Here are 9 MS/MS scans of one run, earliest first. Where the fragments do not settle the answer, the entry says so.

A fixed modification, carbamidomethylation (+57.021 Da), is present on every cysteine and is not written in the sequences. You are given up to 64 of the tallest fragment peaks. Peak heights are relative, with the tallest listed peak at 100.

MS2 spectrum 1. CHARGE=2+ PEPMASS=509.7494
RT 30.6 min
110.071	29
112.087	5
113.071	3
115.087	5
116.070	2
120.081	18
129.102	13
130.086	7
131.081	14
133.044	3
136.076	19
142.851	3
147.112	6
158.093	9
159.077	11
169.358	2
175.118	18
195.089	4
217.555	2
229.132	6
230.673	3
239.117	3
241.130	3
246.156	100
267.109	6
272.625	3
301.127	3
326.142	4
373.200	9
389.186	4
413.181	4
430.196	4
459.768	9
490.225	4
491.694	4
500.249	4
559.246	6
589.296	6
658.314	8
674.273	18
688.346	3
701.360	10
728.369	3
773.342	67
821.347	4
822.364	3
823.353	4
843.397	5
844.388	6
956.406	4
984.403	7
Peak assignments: none made
Best candidate: not identified

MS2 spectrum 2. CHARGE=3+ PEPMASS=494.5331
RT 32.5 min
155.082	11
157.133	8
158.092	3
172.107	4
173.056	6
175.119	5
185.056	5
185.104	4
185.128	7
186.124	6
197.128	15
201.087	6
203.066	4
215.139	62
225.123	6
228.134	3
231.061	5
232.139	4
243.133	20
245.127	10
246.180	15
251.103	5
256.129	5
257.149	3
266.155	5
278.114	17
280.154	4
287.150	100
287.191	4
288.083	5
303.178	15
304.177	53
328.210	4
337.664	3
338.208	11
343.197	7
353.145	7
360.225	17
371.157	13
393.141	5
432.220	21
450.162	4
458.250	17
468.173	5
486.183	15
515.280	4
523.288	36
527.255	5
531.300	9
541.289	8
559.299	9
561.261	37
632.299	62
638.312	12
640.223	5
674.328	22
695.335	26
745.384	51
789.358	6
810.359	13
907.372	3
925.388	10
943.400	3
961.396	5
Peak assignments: none made
Best candidate: no confident match
Part of the spectrum fits: EILAEEAGR, 2+, precursor 494.26. Ions: 175.12 y1+ | 232.14 y2+ | 243.13 b2+ | 303.18 y3+ | 432.22 y4+ | 561.26 y5+ | 632.30 y6+ | 745.38 y7+

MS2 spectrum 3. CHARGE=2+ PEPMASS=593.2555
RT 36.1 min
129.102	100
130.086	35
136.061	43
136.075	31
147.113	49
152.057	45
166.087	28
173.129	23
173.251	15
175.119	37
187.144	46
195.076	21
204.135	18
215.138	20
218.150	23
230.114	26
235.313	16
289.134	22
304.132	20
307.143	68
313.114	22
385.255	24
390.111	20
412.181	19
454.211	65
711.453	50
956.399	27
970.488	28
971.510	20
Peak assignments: 147.11 y1+ | 307.14 y2+ | 454.21 y3+ | 956.40 y7+ | 230.11 b2+ | 129.10 y1-H2O+ | 130.09 y1-NH3+ | 289.13 y2-H2O+ | 390.11 int(DNC)
Best candidate: TQDNCIFCK
P(correct): 85%
Could also be: another sequence or form - 15%
Modifications: only the fixed ones
Matched intensity: 43%
Stretches of unproven order: T1-Q2, D3-I6

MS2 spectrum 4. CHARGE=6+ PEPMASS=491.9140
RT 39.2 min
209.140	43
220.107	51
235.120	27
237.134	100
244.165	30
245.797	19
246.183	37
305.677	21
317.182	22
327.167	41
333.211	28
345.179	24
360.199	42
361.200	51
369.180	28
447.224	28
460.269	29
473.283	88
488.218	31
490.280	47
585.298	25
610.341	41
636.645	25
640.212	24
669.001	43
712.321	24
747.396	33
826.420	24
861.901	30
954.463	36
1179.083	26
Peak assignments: 360.20 y3+ | 473.28 y4+ | 610.34 y5+ | 305.68 y5++ | 317.18 y8+++ | 861.90 y14++ | 954.46 y16++ | 636.65 y16+++ | 669.00 y17+++ | 237.13 b2+ | 209.14 a2+ | 235.12 int(HP) | 369.18 int(PAEA)
Best candidate: VHPAEATVHPGKDDEREEEPLHLGQR
P(correct): 90%
Could also be: none close
Modifications: none
Matched intensity: 49%
Stretches of unproven order: V1-H2, P3-H9, G11-K12, D13-E18, E19-L21, G24-R26

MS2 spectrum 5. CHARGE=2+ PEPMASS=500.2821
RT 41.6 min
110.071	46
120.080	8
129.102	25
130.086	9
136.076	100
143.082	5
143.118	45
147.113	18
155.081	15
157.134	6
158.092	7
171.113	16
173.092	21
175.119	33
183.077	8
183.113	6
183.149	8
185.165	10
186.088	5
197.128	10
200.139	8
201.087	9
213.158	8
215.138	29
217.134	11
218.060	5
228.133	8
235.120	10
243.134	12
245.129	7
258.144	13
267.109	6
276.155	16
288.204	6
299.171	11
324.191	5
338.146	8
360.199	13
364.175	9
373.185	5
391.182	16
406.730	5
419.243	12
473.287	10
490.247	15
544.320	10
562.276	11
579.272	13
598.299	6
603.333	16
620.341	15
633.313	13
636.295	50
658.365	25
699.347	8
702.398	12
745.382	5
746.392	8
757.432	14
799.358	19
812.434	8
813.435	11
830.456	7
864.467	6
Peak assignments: 175.12 y1+ | 360.20 y3+ | 473.29 y4+ | 544.32 y5+ | 658.37 y6+ | 757.43 y7+ | 243.13 b2+ | 158.09 y1-NH3+ | 324.19 b3-H2O+ | 215.14 a2+
Best candidate: ELVNAIGQR
P(correct): 95%
Could also be: none close
Modifications: none
Matched intensity: 17%
Stretches of unproven order: E1-L2, G7-Q8
Probably mixed in: EAYGCMIR, 2+, precursor 500.22. Ions: 201.09 b2+ | 288.20 y2+ | 419.24 y3+ | 579.27 y4+ | 636.30 y5+ | 799.36 y6+

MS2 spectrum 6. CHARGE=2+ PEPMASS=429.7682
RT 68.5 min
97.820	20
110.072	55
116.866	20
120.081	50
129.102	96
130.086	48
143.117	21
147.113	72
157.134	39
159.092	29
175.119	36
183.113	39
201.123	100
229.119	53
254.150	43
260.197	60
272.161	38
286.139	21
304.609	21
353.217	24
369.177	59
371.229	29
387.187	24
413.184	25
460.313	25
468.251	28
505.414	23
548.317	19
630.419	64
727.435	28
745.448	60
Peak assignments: 147.11 y1+ | 260.20 y2+ | 460.31 y4+ | 630.42 y6+ | 745.45 y7+ | 229.12 b2+ | 286.14 b3+ | 129.10 y1-H2O+ | 130.09 y1-NH3+ | 727.44 y7-H2O+ | 201.12 a2+ | 254.15 int(GLT-H2O) | 272.16 int(GLT) | 371.23 int(GLTV) | 387.19 int(DGLT)
Best candidate: LDGLTVLK
P(correct): 95%
Could also be: none close
Modifications: none
Matched intensity: 60%
Stretches of unproven order: T5-V6

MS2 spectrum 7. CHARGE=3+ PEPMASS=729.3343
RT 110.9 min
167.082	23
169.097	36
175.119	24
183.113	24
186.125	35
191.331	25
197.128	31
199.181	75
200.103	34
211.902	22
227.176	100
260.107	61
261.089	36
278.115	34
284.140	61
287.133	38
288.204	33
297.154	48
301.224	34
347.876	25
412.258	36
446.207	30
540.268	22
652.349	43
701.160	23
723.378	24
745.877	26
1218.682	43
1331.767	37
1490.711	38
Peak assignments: none made
Best candidate: no reliable match

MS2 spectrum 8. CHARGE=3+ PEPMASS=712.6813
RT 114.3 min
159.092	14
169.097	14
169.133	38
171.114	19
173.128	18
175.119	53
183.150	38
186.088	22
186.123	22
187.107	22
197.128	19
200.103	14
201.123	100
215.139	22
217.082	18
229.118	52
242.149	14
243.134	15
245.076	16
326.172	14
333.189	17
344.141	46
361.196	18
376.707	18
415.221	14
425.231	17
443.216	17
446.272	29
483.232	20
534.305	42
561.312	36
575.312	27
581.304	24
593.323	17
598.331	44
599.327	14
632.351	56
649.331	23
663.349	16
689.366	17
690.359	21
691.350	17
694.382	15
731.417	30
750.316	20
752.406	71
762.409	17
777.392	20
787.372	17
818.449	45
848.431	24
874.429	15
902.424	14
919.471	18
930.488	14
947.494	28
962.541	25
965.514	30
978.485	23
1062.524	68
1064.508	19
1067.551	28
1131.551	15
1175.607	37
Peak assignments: 649.33 y6+ | 777.39 y7+ | 848.43 y8+ | 919.47 y9+ | 229.12 b2+ | 344.14 b3+ | 443.22 b4+ | 902.42 y9-NH3+ | 201.12 a2+ | 415.22 a4+
Best candidate: DLDVIEANEAFAAQACAVTK
P(correct): 90%
Could also be: none close
Modifications: only the fixed ones
Matched intensity: 19%
Stretches of unproven order: D1-L2, I5-F11, A15-K20
Probably mixed in: KVQGANPGPLLDESVASIWR, 3+, precursor 713.05. Ions: 175.12 y1+ | 361.20 y2+ | 561.31 y4+ | 598.33 b6+ | 632.35 y5+ | 731.42 y6+ | 752.41 b8+ | 818.45 y7+ | 947.49 y8+ | 962.54 b10+ | 1062.52 y9+ | 1175.61 y10+

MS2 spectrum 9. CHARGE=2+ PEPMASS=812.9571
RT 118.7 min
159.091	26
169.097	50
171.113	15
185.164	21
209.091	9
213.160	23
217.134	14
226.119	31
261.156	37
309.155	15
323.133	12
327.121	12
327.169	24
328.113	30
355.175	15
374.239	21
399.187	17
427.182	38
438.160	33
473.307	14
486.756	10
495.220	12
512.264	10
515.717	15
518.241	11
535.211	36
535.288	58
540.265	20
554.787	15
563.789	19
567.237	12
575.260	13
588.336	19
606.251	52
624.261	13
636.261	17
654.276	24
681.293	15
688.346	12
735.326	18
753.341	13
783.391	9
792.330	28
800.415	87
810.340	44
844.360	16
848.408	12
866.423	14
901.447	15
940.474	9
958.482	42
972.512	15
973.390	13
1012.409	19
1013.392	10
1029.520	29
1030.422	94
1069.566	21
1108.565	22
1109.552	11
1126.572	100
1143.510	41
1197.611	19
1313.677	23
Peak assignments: 972.51 y10+ | 486.76 y10++ | 1069.57 y11+ | 535.29 y11++ | 1313.68 y13+ | 213.16 b2+ | 185.16 a2+
Best candidate: LVVPFPPAGGTDVLSR
P(correct): 60%
Could also be: another sequence or form - 40%
Probably mixed in: EPNDPAWYGLVAPAGTPDDVINK, 3+, precursor 813.73. Ions: 261.16 y2+ | 374.24 y3+ | 473.31 y4+ | 588.34 y5+ | 624.26 b6+ | 800.42 y7+ | 810.34 b7+ | 958.48 y9+ | 1029.52 y10+ | 1030.42 b9+ | 1126.57 y11+ | 1143.51 b10+ | 1197.61 y12+

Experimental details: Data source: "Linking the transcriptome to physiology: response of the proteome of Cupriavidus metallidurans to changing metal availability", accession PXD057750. The sample was sourced from Cupriavidus metallidurans CH34. Experimental condition: medium: Tris-buffered mineral salt medium with sodium gluconate. For digestion, trypsin was used. Instrument and fragmentation method: Orbitrap Exploris 480, HCD.